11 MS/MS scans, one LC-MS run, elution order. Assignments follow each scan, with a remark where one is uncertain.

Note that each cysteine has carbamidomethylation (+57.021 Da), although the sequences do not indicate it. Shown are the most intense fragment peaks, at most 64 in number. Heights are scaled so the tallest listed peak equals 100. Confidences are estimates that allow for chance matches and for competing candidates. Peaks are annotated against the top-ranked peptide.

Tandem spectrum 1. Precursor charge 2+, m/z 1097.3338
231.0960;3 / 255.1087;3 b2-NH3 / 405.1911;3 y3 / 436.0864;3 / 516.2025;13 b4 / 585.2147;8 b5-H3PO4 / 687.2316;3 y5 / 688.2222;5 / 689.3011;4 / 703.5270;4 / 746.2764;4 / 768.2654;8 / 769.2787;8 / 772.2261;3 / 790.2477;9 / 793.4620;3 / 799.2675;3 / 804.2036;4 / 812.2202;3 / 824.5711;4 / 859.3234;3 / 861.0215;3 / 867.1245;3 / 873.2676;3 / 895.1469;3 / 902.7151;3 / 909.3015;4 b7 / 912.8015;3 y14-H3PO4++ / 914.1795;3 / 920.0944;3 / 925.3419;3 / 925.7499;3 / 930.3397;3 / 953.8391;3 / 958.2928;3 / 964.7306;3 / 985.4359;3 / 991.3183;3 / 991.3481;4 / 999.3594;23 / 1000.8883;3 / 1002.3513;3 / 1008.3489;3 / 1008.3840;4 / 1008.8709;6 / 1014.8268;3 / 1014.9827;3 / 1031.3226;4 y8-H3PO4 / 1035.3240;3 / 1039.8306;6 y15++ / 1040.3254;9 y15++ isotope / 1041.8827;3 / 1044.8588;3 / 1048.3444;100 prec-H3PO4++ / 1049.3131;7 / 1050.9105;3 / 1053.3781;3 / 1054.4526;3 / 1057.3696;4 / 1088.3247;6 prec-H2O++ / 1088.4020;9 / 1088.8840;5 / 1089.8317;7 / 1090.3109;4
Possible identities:
  DREDS(ph)PERCS(ph)DS(ph)DEEK (30%)

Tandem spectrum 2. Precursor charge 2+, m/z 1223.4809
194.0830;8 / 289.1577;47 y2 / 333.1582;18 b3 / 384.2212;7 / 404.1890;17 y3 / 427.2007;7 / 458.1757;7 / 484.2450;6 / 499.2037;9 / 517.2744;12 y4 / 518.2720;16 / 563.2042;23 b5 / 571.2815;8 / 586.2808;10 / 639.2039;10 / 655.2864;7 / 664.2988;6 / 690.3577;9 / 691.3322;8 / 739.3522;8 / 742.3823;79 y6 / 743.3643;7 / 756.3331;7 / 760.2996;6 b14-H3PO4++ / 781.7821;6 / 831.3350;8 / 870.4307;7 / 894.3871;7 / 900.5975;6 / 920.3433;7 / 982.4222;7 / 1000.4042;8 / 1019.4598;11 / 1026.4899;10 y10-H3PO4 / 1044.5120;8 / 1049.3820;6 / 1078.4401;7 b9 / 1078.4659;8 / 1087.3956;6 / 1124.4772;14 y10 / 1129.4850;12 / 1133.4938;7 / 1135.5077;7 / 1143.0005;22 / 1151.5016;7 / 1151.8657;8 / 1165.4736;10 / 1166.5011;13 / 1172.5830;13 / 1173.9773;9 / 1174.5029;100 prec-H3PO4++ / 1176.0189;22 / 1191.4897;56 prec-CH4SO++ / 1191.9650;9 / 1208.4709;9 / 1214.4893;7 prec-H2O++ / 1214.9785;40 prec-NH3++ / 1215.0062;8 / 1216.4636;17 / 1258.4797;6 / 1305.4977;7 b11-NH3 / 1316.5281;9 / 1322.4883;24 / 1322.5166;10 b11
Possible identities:
  GM(ox)KDDKEEEEDGT(ph)GSPQLN(deam)NR (35%)

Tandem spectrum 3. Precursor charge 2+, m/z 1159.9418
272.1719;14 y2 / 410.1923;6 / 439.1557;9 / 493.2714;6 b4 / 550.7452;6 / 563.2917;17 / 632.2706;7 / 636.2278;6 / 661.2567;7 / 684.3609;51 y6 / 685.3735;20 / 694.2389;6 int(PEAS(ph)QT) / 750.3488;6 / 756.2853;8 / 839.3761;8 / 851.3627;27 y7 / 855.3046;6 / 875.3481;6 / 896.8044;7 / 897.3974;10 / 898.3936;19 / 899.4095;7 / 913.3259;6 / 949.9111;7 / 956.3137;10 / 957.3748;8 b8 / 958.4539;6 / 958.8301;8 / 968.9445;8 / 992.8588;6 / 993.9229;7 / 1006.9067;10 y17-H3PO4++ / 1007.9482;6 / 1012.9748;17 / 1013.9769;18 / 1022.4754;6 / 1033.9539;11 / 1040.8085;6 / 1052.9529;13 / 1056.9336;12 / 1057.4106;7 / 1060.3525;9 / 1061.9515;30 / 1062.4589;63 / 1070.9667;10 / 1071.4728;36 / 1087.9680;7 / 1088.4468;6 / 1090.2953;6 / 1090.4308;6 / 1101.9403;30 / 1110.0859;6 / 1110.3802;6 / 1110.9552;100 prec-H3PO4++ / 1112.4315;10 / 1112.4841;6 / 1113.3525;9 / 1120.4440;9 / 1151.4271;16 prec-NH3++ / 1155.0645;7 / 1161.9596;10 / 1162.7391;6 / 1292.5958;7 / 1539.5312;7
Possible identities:
  HAQRS(ph)PEAS(ph)QTDS(ph)PVESPR (45%)
  HAQRS(ph)PEASQT(ph)DS(ph)PVESPR (20%)

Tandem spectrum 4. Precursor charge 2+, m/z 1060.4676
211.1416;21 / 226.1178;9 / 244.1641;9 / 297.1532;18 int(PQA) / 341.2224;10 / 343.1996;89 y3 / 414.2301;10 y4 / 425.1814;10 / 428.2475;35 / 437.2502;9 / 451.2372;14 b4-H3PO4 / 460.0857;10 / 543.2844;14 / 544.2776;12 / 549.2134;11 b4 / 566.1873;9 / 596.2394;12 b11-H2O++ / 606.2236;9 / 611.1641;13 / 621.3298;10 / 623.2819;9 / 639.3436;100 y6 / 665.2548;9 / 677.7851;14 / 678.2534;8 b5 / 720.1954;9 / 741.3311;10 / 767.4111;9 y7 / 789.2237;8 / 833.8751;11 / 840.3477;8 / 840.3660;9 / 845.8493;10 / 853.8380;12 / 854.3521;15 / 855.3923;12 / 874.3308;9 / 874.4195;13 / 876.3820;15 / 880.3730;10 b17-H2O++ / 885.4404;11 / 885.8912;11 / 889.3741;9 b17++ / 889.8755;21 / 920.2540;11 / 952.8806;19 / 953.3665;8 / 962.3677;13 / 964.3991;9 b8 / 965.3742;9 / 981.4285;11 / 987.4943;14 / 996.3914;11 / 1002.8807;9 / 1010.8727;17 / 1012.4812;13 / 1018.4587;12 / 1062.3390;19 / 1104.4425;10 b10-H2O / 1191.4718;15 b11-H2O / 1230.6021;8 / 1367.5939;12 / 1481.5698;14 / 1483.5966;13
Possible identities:
  RPS(ph)QEQSASASSGQPQAPLN (85%)
Chemical formula: C82H135N28O36P
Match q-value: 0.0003
Source protein: FK506-binding protein 15 (FKBP15, Q5T1M5)
Position in protein: 954-973
Taxon: Homo sapiens

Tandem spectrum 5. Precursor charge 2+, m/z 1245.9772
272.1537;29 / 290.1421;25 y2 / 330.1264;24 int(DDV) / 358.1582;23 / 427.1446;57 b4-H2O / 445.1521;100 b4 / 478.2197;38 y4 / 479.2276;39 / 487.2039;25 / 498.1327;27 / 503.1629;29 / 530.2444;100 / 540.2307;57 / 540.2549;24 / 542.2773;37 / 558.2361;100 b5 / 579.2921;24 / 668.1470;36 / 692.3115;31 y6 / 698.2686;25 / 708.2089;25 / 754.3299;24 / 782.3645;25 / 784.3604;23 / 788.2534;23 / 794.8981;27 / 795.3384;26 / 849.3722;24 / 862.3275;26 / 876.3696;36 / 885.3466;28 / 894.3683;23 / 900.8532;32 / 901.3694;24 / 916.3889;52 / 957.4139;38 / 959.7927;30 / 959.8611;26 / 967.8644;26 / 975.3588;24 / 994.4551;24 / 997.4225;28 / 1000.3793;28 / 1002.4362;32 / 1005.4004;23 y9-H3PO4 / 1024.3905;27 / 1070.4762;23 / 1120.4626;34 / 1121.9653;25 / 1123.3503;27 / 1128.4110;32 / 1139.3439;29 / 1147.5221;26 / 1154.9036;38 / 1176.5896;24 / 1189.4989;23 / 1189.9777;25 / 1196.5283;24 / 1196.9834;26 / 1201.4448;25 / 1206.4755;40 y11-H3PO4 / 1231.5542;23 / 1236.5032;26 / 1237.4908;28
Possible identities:
  EEDALLENGSQSNES(ph)DDVSTDR as its M+1 isotope (45%)
  EEDALLENGSQS(ph)NESDDVSTDR as its M+1 isotope (25%)

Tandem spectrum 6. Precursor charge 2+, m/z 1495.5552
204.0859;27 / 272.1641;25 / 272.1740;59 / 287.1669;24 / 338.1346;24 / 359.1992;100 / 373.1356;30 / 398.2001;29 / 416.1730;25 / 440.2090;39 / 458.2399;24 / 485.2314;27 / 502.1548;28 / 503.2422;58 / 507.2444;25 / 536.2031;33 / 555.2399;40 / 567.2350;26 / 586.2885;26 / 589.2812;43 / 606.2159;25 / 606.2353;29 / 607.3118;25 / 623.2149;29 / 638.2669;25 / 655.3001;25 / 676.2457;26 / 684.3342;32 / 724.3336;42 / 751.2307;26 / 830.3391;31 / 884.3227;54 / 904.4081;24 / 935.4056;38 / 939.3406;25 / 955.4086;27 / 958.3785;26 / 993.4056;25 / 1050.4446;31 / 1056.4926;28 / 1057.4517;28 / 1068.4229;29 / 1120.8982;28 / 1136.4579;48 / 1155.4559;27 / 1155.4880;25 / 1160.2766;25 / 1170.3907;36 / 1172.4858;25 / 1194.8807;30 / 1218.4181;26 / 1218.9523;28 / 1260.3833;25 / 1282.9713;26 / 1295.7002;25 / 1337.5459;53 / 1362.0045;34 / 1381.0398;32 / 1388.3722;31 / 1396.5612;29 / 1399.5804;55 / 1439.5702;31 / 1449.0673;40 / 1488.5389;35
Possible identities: not identified

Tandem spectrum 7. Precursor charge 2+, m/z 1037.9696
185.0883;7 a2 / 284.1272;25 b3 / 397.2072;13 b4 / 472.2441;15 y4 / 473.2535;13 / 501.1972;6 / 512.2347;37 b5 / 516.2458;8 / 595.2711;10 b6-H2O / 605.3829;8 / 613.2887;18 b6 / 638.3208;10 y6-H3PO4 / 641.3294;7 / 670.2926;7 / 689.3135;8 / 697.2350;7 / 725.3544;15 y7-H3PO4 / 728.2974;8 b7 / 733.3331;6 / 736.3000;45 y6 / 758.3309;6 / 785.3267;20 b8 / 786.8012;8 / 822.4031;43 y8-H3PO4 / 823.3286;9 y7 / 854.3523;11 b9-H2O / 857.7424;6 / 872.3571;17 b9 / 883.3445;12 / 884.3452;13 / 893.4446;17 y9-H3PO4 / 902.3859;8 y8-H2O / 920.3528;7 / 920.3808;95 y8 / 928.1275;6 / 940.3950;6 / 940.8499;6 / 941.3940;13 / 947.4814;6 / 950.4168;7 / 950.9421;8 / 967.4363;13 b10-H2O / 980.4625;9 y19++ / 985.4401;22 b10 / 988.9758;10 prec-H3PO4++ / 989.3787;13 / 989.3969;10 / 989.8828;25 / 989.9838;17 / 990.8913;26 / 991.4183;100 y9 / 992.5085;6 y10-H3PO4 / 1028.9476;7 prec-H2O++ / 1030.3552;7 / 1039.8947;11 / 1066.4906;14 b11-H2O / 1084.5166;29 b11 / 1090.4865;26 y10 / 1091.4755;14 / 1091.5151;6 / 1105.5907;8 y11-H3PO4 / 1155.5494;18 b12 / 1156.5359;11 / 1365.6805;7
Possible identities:
  DPALDTN(deam)GSLVAPSPS(ph)PEAR (90%)
Chemical formula: C84H136N23O36P
Source protein: LIM domain-binding protein 3 (LDB3, O75112)
Position in protein: 108-127
Taxon: Homo sapiens

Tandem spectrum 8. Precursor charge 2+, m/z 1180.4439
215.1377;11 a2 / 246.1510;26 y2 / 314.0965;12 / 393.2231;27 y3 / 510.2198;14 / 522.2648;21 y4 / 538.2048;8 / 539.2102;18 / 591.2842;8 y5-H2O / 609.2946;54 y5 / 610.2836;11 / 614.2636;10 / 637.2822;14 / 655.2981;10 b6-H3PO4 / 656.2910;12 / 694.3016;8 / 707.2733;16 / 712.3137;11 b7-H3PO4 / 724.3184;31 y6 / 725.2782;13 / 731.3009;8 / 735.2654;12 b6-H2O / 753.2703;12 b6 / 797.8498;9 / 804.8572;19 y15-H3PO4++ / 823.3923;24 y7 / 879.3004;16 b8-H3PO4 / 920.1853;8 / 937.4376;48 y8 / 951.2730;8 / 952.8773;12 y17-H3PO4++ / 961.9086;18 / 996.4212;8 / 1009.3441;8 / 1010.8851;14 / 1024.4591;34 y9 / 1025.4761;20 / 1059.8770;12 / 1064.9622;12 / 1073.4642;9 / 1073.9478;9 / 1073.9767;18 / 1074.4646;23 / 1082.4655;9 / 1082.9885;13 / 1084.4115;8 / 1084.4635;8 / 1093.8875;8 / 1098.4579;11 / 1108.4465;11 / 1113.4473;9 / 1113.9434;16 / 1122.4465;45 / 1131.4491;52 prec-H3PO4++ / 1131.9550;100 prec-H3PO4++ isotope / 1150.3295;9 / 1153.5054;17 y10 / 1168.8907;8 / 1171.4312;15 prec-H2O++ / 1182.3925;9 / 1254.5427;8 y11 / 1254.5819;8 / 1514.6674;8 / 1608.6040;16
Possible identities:
  ELN(deam)S(ph)EVGS(ph)ETESNVDSEFAR (90%)
Chemical formula: C89H140N24O47P2
Source protein: Dystrobrevin alpha (DTNA, Q9Y4J8)
Position in protein: 634-653
Taxon: Homo sapiens

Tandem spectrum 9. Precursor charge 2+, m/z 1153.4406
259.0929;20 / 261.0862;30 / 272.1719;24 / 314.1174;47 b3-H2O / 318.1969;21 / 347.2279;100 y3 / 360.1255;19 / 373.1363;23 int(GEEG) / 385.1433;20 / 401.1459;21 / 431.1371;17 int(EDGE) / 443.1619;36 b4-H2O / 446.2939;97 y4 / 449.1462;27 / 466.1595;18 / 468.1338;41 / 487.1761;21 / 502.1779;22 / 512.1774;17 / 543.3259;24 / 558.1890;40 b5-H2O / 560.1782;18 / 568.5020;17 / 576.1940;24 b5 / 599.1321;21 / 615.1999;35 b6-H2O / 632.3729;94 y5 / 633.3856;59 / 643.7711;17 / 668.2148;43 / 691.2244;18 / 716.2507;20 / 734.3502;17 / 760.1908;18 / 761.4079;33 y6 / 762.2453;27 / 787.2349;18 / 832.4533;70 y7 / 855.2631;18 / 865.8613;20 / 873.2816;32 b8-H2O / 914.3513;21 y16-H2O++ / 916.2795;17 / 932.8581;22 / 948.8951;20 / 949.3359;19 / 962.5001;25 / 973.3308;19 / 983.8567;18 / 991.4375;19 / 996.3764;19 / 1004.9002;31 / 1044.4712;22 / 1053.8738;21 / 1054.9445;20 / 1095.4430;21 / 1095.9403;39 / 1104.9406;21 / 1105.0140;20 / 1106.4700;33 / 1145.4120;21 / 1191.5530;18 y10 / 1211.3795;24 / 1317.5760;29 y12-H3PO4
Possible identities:
  EAMEDGEEGS(ph)DDEAEWVVTK (90%)
Chemical formula: C91H137N22O44PS
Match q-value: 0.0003
Source protein: EH domain-containing protein 2 (EHD2, Q9NZN4)
Position in protein: 429-448
Taxon: Homo sapiens

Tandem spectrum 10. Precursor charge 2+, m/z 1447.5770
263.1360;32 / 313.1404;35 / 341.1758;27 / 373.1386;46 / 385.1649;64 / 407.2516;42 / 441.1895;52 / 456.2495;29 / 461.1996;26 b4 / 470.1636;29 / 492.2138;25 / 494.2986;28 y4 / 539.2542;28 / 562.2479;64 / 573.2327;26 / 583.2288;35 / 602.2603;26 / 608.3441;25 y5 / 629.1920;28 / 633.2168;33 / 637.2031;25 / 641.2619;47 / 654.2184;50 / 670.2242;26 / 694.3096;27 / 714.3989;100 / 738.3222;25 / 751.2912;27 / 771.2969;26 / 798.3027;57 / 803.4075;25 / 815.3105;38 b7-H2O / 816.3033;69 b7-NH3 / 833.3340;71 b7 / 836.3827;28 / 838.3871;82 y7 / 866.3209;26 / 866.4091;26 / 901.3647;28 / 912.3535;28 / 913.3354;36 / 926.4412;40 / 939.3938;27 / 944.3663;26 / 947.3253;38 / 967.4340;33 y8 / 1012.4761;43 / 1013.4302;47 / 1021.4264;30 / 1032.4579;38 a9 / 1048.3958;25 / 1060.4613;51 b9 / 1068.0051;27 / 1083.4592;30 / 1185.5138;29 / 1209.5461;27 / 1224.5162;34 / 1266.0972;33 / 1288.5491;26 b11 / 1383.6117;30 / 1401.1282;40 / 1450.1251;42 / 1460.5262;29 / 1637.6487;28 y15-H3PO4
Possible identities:
  SLEMENENLVENGADS(ph)DEDDNSFLK (90%)
Chemical formula: C114H177N30O54PS
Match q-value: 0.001
Source protein: LIM domain and actin-binding protein 1 (LIMA1, Q9UHB6)
Position in protein: 671-695
Taxon: Homo sapiens

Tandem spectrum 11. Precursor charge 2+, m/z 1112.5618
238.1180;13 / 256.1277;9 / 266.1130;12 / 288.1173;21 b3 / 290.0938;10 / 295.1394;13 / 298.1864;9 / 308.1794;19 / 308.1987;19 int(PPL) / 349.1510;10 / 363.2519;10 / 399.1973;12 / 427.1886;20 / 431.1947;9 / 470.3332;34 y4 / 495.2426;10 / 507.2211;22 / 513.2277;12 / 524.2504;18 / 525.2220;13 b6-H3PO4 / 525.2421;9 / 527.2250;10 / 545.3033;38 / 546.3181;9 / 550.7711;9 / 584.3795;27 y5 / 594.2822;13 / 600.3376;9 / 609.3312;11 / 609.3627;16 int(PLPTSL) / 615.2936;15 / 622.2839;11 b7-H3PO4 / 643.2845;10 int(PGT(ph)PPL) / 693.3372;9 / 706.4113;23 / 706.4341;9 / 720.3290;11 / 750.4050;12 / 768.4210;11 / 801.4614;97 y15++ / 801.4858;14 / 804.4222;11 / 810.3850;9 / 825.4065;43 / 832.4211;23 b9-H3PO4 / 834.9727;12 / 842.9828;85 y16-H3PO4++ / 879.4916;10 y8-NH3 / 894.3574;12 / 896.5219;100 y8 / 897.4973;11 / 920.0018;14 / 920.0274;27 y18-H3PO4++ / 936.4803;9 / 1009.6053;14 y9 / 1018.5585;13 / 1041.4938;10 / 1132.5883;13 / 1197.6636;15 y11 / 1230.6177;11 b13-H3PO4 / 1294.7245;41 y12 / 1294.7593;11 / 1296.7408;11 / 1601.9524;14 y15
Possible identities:
  ASEPGT(ph)PPLPTSLPSQNPILK (99%)
Chemical formula: C96H159N24O34P
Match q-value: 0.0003
Source protein: Serrate RNA effector molecule homolog (SRRT, Q9BXP5)
Position in protein: 539-559
Taxon: Homo sapiens

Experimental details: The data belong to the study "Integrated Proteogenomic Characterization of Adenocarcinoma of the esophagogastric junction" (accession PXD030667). The sample is from Homo sapiens. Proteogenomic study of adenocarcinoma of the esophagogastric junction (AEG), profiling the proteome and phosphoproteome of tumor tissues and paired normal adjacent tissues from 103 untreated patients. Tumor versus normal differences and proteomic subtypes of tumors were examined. Digestion of the proteins employed trypsin. MS instrument: autoflex.